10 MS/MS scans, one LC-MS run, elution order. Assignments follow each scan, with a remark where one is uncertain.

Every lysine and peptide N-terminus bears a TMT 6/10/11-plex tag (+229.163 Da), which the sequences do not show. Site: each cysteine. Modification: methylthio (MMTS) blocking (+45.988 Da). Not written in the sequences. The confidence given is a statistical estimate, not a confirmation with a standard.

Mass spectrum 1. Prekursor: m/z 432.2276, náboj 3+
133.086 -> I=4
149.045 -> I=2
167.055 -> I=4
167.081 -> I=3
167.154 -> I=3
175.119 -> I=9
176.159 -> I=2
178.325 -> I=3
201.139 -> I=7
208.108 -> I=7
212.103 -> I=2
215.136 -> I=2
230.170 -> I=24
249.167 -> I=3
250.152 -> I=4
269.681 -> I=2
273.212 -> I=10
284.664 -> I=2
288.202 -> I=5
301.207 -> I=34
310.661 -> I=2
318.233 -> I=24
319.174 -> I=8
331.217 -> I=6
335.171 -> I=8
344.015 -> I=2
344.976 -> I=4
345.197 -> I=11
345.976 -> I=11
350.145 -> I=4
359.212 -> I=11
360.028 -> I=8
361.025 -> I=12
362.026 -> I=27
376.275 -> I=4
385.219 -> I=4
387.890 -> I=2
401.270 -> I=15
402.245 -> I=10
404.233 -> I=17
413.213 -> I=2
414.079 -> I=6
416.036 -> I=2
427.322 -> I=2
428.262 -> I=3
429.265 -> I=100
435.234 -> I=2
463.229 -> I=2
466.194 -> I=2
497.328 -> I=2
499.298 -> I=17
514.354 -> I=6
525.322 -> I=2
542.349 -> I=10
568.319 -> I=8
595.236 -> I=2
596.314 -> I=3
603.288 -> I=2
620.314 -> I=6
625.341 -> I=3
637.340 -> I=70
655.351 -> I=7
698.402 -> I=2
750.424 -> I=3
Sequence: AQISS(+79.97)PNLR
Match confidence: confident, 98%
Modifications: phosphorylation on S5
Molecular formula: C49[13C]4H93N15[15N]O19P
Measured neutral mass: 1293.661 Da
Order taken from the database: S4-S5
Peak annotations:
| m/z | ion |
|---|---|
| 175.119 | y1 |
| 212.103 | int(PN) |
| 230.170 | whole tag |
| 250.152 | y4²⁺ |
| 273.212 | a1 |
| 284.664 | y5-H3PO4²⁺ |
| 288.202 | y2 |
| 301.207 | b1 |
| 385.219 | y3-NH3 |
| 401.270 | a2 |
| 402.245 | y3 |
| 429.265 | b2 |
| 499.298 | y4 |
| 514.354 | a3 |
| 525.322 | b3-NH3 |
| 542.349 | b3 |
| 568.319 | y5-H3PO4 |
| 655.351 | y6-H3PO4 |
| 698.402 | b5-H3PO4 |

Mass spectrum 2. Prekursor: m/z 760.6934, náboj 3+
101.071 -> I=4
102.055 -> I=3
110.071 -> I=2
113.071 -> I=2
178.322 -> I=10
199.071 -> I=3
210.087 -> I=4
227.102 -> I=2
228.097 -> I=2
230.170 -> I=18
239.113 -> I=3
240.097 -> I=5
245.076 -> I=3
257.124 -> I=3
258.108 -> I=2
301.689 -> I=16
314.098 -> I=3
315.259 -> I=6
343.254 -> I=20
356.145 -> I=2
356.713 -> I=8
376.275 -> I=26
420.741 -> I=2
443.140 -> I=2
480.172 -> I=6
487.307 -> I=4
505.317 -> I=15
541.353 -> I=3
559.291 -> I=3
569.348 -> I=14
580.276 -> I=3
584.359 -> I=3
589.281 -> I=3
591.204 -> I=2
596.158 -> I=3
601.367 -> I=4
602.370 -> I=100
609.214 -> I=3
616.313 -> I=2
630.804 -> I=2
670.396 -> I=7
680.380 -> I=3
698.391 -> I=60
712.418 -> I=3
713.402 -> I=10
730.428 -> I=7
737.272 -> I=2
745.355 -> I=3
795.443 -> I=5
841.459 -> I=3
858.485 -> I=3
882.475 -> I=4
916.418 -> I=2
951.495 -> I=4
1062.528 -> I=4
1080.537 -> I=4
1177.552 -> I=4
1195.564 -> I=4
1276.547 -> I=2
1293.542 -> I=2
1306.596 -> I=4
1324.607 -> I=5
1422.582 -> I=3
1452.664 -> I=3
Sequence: LPEEPSS(+79.97)EDEQQPEK
Match confidence: fairly confident, 95%
Modifications: phosphorylation on S7
Molecular formula: C88[13C]8H153N20[15N]2O39P
Measured neutral mass: 2279.058 Da
Order taken from the database: P2-E3, S7-D9
Peak annotations:
| m/z | ion |
|---|---|
| 101.071 | Imm-Q |
| 102.055 | Imm-E |
| 227.102 | int(PE) |
| 230.170 | whole tag |
| 240.097 | int(EQ-H2O) |
| 245.076 | int(ED) |
| 257.124 | int(QQ) |
| 258.108 | int(EQ) |
| 301.689 | y3²⁺ |
| 315.259 | a1 |
| 343.254 | b1 |
| 356.145 | int(PEE) |
| 356.713 | y4-H2O²⁺ |
| 376.275 | y1 |
| 420.741 | y5-H2O²⁺ |
| 487.307 | y2-H2O |
| 505.317 | y2 |
| 541.353 | a3 |
| 569.348 | b3 |
| 584.359 | y3-H2O |
| 596.158 | int(PSS(+79.97)ED) |
| 602.370 | y3 |
| 670.396 | a4 |
| 680.380 | b4-H2O |
| 698.391 | b4 |
| 712.418 | y4-H2O |
| 713.402 | y4-NH3 |
| 730.428 | y4 |
| 795.443 | b5 |
| 841.459 | y5-NH3 |
| 858.485 | y5 |
| 882.475 | b6 |
| 951.495 | b7-H3PO4 |
| 1080.537 | b8-H3PO4 |
| 1195.564 | b9-H3PO4 |
| 1293.542 | b9 |
| 1324.607 | b10-H3PO4 |
| 1422.582 | b10 |
| 1452.664 | b11-H3PO4 |

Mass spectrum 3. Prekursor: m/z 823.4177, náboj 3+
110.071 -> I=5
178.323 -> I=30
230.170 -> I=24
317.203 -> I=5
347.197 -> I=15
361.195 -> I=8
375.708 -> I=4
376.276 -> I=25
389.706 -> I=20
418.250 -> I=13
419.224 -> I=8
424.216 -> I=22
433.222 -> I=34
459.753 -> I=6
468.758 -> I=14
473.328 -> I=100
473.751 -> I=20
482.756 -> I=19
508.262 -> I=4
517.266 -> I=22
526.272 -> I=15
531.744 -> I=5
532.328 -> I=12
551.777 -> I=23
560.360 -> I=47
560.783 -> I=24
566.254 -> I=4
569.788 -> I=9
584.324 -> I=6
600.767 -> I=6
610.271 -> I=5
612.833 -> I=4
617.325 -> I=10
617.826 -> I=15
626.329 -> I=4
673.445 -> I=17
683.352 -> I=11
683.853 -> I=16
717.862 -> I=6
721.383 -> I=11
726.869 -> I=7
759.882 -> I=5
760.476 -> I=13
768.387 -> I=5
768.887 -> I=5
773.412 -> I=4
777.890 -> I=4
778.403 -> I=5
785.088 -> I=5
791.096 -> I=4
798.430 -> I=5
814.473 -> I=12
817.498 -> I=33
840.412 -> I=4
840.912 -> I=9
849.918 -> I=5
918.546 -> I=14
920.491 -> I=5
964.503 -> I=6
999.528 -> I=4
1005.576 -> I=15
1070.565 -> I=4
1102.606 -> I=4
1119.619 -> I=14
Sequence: STPS(+79.97)HGSVSSLNSTGSLSPK
Match confidence: fairly confident, 95%
Modifications: phosphorylation on S4
Molecular formula: C95[13C]8H173N26[15N]2O39P
Measured neutral mass: 2467.231 Da
Order taken from the database: P3-V8, S9-L11
Peak annotations:
| m/z | ion |
|---|---|
| 110.071 | Imm-H |
| 230.170 | whole tag |
| 317.203 | b1 |
| 361.195 | b5-H3PO4²⁺ |
| 376.276 | y1 |
| 389.706 | b6-H3PO4²⁺ |
| 418.250 | b2 |
| 433.222 | b7-H3PO4²⁺ |
| 473.328 | y2 |
| 482.756 | b8-H3PO4²⁺ |
| 526.272 | b9-H3PO4²⁺ |
| 531.744 | b8²⁺ |
| 560.360 | y3 |
| 566.254 | b9-H2O²⁺ |
| 569.788 | b10-H3PO4²⁺ |
| 584.324 | b4-H3PO4 |
| 626.329 | b11-H3PO4²⁺ |
| 673.445 | y4 |
| 683.352 | b12-H3PO4²⁺ |
| 683.853 | b12-H3PO4²⁺ iso1 |
| 721.383 | b5-H3PO4 |
| 726.869 | b13-H3PO4²⁺ |
| 760.476 | y5 |
| 778.403 | b6-H3PO4 |
| 817.498 | y6 |
| 918.546 | y7 |
| 964.503 | b8-H3PO4 |
| 1005.576 | y8 |
| 1119.619 | y9 |

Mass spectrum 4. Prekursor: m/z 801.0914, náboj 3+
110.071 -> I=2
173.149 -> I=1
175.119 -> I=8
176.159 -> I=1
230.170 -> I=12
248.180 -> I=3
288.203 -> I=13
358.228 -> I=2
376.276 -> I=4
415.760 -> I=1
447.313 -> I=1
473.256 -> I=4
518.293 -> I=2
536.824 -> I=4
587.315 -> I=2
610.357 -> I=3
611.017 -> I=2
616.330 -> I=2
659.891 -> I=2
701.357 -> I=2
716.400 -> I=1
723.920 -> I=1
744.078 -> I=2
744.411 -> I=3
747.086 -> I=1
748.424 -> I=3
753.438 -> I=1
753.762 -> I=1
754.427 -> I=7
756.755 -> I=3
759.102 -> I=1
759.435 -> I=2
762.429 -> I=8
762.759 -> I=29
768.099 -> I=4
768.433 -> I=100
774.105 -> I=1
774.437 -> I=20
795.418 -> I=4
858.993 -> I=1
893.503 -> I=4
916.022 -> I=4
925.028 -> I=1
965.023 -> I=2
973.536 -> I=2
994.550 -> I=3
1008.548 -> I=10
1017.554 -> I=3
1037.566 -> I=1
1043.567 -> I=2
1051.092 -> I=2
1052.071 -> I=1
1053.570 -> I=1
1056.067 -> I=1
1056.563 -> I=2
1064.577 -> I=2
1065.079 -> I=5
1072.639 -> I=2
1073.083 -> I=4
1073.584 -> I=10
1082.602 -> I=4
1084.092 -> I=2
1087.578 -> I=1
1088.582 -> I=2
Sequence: QDKIEFVQRNS(+79.97)TELR
Match confidence: confident, 99%
Modifications: phosphorylation on S11
Molecular formula: C95[13C]8H172N27[15N]2O34P
Measured neutral mass: 2400.252 Da
Order taken from the database: I4-E5, R9-N10, T12-E13
Peak annotations:
| m/z | ion |
|---|---|
| 175.119 | y1 |
| 230.170 | whole tag |
| 288.203 | y2 |
| 358.228 | b1 |
| 415.760 | b3²⁺ |
| 473.256 | b2 |
| 518.293 | y4 |
| 536.824 | b5²⁺ |
| 587.315 | y5-H3PO4 |
| 610.357 | b6²⁺ |
| 616.330 | y10-H3PO4²⁺ |
| 659.891 | b7²⁺ |
| 701.357 | y6-H3PO4 |
| 723.920 | b8²⁺ |
| 768.433 | parent-H3PO4³⁺ |
| 795.418 | parent-NH3³⁺ |
| 858.993 | b10²⁺ |
| 893.503 | b11-H3PO4²⁺ |
| 916.022 | y13-H3PO4²⁺ |
| 973.536 | y14-H3PO4²⁺ |
| 1008.548 | b13-H3PO4²⁺ |
| 1072.639 | b5 |

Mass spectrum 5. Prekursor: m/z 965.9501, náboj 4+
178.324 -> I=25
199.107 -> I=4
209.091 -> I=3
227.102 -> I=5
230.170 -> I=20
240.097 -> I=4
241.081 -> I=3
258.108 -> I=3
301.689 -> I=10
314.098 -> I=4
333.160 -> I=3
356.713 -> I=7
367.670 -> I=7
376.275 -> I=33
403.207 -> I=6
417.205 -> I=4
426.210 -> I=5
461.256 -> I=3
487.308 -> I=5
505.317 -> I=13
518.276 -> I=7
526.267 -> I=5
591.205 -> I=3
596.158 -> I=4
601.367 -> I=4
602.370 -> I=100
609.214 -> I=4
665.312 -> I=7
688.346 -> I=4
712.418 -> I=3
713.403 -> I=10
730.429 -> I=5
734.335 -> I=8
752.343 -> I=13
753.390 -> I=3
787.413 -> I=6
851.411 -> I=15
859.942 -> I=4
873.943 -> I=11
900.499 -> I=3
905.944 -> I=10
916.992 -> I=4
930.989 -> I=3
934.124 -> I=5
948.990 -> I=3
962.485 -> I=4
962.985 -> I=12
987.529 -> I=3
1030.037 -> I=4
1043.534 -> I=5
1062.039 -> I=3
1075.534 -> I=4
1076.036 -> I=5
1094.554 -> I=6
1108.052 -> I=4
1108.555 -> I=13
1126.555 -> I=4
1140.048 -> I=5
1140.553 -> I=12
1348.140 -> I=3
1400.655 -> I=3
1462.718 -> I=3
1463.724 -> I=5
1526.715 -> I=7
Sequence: SGSGM(+15.99)SVISSSSVDQRLPEEPSS(+79.97)EDEQQPEK
Match confidence: tentative, 55%
Also possible: SGSGM(+15.99)SVISSSSVDQRLPEEPS(+79.97)SEDEQQPEK - tentative, 45%
Localization is not certain.
Measured neutral mass: 3859.771 Da
Peak annotations (top candidate):
| m/z | ion |
|---|---|
| 199.107 | int(PE-CO) |
| 209.091 | int(PE-H2O) |
| 227.102 | int(PE) |
| 230.170 | whole tag |
| 240.097 | int(EQ-H2O) |
| 258.108 | int(EQ) |
| 301.689 | y3²⁺ |
| 356.713 | y4-H2O²⁺ |
| 376.275 | y1 |
| 461.256 | b3 |
| 487.308 | y2-H2O |
| 505.317 | y2 |
| 518.276 | b4 |
| 596.158 | int(PSS(+79.97)ED) |
| 602.370 | y3 |
| 665.312 | b5 |
| 688.346 | b6-CH4SO |
| 712.418 | y4-H2O |
| 713.403 | y4-NH3 |
| 730.429 | y4 |
| 734.335 | b6-H2O |
| 752.343 | b6 |
| 787.413 | b7-CH4SO |
| 851.411 | b7 |
| 900.499 | b8-CH4SO |
| 905.944 | b16²⁺ |
| 962.485 | b17²⁺ |
| 987.529 | y6 |
| 1075.534 | b19²⁺ |
| 1076.036 | b19²⁺ iso1 |
| 1140.048 | b20²⁺ |
| 1140.553 | b20²⁺ iso1 |
| 1462.718 | b14-CH4SO |
| 1463.724 | b14-CH4SO iso1 |
| 1526.715 | b14 |

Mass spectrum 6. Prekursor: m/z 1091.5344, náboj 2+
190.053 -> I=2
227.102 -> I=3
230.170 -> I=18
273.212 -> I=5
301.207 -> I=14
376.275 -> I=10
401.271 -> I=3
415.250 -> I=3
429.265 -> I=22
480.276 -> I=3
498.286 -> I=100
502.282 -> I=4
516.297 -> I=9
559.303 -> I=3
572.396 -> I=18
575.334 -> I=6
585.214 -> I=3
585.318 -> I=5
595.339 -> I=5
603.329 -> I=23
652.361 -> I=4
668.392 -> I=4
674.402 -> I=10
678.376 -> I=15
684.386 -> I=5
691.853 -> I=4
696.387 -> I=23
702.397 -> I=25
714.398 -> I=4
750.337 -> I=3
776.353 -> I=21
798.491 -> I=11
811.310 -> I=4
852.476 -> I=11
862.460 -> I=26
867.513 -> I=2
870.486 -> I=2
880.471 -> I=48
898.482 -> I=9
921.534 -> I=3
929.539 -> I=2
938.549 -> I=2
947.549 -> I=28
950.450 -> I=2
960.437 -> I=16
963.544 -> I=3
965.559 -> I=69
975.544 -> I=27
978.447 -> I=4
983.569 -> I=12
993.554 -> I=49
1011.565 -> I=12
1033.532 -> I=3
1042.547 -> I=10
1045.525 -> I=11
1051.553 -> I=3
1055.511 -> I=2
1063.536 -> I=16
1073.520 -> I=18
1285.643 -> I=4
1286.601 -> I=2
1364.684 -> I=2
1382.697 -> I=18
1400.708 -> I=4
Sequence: GQSTVPPCTAS(+79.97)PEPVK
Match confidence: fairly confident, 95%
Modifications: phosphorylation on S11
Molecular formula: C85[13C]8H155N20[15N]2O31PS2
Measured neutral mass: 2181.054 Da
Order taken from the database: G1-Q2, P6-S11, P12-E13, P14-V15
Peak annotations:
| m/z | ion |
|---|---|
| 230.170 | whole tag |
| 376.275 | y1 |
| 415.250 | b2 |
| 502.282 | b3 |
| 572.396 | y3 |
| 575.334 | a4 |
| 585.318 | b4-H2O |
| 603.329 | b4 |
| 674.402 | a5 |
| 684.386 | b5-H2O |
| 691.853 | y11-H3PO4²⁺ |
| 702.397 | b5 |
| 798.491 | y5 |
| 867.513 | y6-H3PO4 |
| 938.549 | y7-H3PO4 |
| 1042.547 | parent-H3PO4²⁺ |
| 1285.643 | y10-H3PO4 |
| 1286.601 | b11-H3PO4 |
| 1382.697 | y11-H3PO4 |

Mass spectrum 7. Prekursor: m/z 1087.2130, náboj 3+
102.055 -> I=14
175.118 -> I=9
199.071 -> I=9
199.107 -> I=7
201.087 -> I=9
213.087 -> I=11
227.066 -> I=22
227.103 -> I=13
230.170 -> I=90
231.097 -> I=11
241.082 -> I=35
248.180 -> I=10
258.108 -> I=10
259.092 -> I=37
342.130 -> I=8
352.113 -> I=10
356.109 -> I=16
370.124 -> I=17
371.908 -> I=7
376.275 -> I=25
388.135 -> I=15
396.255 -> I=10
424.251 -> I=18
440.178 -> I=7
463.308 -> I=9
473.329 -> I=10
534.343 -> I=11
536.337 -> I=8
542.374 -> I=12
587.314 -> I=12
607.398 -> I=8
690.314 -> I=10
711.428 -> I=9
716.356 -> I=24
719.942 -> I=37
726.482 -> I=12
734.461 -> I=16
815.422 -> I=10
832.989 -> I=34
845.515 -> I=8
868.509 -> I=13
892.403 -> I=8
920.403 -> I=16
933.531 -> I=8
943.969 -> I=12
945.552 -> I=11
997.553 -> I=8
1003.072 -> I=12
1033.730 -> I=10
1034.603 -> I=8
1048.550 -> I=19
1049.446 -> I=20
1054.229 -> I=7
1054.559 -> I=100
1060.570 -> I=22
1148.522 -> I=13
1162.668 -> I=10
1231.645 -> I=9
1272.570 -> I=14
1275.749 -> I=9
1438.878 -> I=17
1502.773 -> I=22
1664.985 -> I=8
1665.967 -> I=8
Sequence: GHYEVTGS(+79.97)DDEAGKLQGSGVSLASK
Match confidence: tentative, 50%
Also possible: GHYEVT(+79.97)GSDDEAGKLQGSGVSLASK - tentative, 40%
Localization is not certain.
Measured neutral mass: 3258.617 Da
Peak annotations (top candidate):
| m/z | ion |
|---|---|
| 102.055 | Imm-E |
| 230.170 | whole tag |
| 258.108 | int(EAG) |
| 376.275 | y1 |
| 396.255 | a2 |
| 424.251 | b2 |
| 463.308 | y2 |
| 534.343 | y3 |
| 587.314 | b3 |
| 716.356 | b4 |
| 734.461 | y5 |
| 815.422 | b5 |
| 845.515 | y13²⁺ |
| 943.969 | b14-H3PO4²⁺ |
| 945.552 | y15²⁺ |
| 1003.072 | y16²⁺ |
| 1034.603 | y9 |
| 1054.559 | parent-H3PO4³⁺ |
| 1162.668 | y10 |
| 1272.570 | b10-H3PO4 |
| 1275.749 | y11 |

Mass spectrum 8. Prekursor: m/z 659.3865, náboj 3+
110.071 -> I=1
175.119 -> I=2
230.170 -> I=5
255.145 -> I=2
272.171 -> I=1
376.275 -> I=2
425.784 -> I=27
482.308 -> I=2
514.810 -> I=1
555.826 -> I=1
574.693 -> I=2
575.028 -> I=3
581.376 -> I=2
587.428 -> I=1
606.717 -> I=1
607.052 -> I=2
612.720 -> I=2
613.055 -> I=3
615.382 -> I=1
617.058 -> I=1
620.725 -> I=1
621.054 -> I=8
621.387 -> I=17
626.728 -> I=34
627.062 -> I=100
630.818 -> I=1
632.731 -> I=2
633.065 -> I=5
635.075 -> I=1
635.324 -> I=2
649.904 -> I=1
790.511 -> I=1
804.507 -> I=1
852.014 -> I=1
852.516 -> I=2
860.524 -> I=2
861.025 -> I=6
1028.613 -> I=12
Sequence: KLS(+79.97)SGDLRVPIPR
Match confidence: tentative, 55%
Also possible: KLSS(+79.97)GDLRVPIPR - tentative, 40%
Localization is not certain.
Measured neutral mass: 1975.138 Da
Peak annotations (top candidate):
| m/z | ion |
|---|---|
| 175.119 | y1 |
| 230.170 | whole tag |
| 255.145 | y2-NH3 |
| 272.171 | y2 |
| 425.784 | y7²⁺ |
| 482.308 | y4 |
| 514.810 | b6-H3PO4²⁺ |
| 581.376 | y5 |
| 587.428 | b1 |
| 626.728 | parent-H3PO4³⁺ |
| 1028.613 | b6-H3PO4 |

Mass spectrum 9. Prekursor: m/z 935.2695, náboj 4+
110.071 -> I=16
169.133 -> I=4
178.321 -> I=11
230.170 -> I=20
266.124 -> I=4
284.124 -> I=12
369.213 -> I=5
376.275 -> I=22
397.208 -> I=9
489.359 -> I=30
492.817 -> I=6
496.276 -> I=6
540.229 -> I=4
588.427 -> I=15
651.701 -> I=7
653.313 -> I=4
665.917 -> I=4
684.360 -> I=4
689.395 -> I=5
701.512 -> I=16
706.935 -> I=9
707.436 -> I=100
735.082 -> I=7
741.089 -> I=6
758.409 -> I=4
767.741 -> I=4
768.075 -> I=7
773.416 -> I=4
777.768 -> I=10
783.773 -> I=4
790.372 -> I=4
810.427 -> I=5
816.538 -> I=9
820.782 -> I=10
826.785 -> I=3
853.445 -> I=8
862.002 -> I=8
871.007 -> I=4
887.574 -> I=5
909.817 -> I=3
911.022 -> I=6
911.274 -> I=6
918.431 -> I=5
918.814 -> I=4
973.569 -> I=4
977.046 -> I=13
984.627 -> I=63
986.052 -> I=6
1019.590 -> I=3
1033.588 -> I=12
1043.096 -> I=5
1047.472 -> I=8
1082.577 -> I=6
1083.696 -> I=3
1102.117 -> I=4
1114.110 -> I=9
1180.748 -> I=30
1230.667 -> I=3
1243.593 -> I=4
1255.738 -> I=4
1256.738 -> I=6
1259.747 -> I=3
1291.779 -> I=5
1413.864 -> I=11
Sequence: AEKGEKT(+79.97)PPDTELHQEPVPADLVLK
Match confidence: confident, 99%
Modifications: phosphorylation on T7
Molecular formula: C153[13C]16H278N35[15N]4O52P
Measured neutral mass: 3737.049 Da
Order taken from the database: A1-E5, P8-E12
Peak annotations:
| m/z | ion |
|---|---|
| 110.071 | Imm-H |
| 230.170 | whole tag |
| 266.124 | int(HQ) |
| 284.124 | int(PAD) |
| 376.275 | y1 |
| 397.208 | int(PADL) |
| 489.359 | y2 |
| 492.817 | y7²⁺ |
| 496.276 | int(PADLV) |
| 540.229 | int(PPDTE) |
| 588.427 | y3 |
| 653.313 | int(PPDTEL) |
| 665.917 | b6²⁺ |
| 684.360 | b12³⁺ |
| 701.512 | y4 |
| 707.436 | b7-H3PO4²⁺ |
| 767.741 | b14³⁺ |
| 768.075 | b14³⁺ iso1 |
| 810.427 | b15³⁺ |
| 816.538 | y5 |
| 853.445 | b16³⁺ |
| 862.002 | b10-H3PO4²⁺ |
| 887.574 | y6 |
| 918.814 | b18³⁺ |
| 973.569 | b5 |
| 977.046 | b12-H3PO4²⁺ |
| 984.627 | y7 |
| 1033.588 | b13-H3PO4²⁺ |
| 1082.577 | b13²⁺ |
| 1083.696 | y8 |
| 1102.117 | b14-H3PO4²⁺ |
| 1114.110 | y18²⁺ |
| 1180.748 | y9 |
| 1230.667 | b16-H3PO4²⁺ |
| 1291.779 | y10-H2O |
| 1413.864 | b7-H3PO4 |

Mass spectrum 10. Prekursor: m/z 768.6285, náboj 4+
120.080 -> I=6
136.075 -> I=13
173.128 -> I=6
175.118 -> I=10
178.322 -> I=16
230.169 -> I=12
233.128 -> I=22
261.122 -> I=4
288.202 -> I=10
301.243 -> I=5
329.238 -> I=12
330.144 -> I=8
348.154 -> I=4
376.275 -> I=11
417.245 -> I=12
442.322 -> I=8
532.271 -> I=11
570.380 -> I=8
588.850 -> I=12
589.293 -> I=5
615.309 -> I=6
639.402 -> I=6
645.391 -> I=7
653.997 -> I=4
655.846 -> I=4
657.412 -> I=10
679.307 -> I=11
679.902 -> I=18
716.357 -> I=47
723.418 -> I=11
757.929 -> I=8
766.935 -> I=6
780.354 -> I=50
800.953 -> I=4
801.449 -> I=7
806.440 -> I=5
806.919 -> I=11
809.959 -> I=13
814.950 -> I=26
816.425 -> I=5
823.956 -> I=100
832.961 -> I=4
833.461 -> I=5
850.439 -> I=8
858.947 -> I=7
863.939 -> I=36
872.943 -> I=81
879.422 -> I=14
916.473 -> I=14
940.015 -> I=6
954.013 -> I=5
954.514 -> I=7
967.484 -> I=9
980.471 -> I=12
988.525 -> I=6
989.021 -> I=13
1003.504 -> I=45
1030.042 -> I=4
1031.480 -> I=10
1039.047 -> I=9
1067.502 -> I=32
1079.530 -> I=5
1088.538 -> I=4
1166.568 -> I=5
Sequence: VIQSYSIRIS(+79.97)SSNPYSTVTM(+15.99)DELR
Match confidence: fairly confident, 90%
Also possible: VIQSYSIRISS(+79.97)SNPYSTVTM(+15.99)DELR - doubtful, 5%
Localization is not certain.
Modifications: phosphorylation on S10 and oxidation on M20
Molecular formula: C126[13C]4H213N33[15N]O47PS
Measured neutral mass: 3070.485 Da
Order taken from the database: Y5-R8, S10-N13, P14-Y15
Peak annotations (top candidate):
| m/z | ion |
|---|---|
| 136.075 | Imm-Y |
| 175.118 | y1 |
| 230.169 | whole tag |
| 233.128 | int(PY-CO) |
| 261.122 | int(PY) |
| 288.202 | y2 |
| 301.243 | a1 |
| 329.238 | b1 |
| 330.144 | int(PYS-H2O) |
| 348.154 | int(PYS) |
| 417.245 | y3 |
| 442.322 | b2 |
| 532.271 | y4 |
| 570.380 | b3 |
| 588.850 | b8²⁺ |
| 615.309 | y5-CH4SO |
| 639.402 | b4-H2O |
| 645.391 | b9²⁺ |
| 657.412 | b4 |
| 679.307 | y5 |
| 679.902 | b10-H3PO4²⁺ |
| 716.357 | y6-CH4SO |
| 723.418 | b11-H3PO4²⁺ |
| 766.935 | b12-H3PO4²⁺ |
| 780.354 | y6 |
| 806.919 | b12-H2O²⁺ |
| 823.956 | b13-H3PO4²⁺ |
| 863.939 | b13-H2O²⁺ |
| 872.943 | b13²⁺ |
| 879.422 | y7 |
| 916.473 | y8-CH4SO |
| 954.013 | b15-H3PO4²⁺ |
| 954.514 | b15-H3PO4²⁺ iso1 |
| 980.471 | y8 |
| 1003.504 | y9-CH4SO |
| 1067.502 | y9 |
| 1088.538 | b17-NH3²⁺ |
| 1166.568 | y10-CH4SO |

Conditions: Taxonomy: Mus musculus. Sample details: strain: C57BL/6J; material: quadriceps muscle; extract: TiO2 phosphopeptide enrichment (acetyl-lysine flow-through); sex: female; mixed groups: young, aged, aged + Corylin, pooled reference. Enzyme used for proteolysis: trypsin. The spectra were recorded on Orbitrap Fusion Lumos.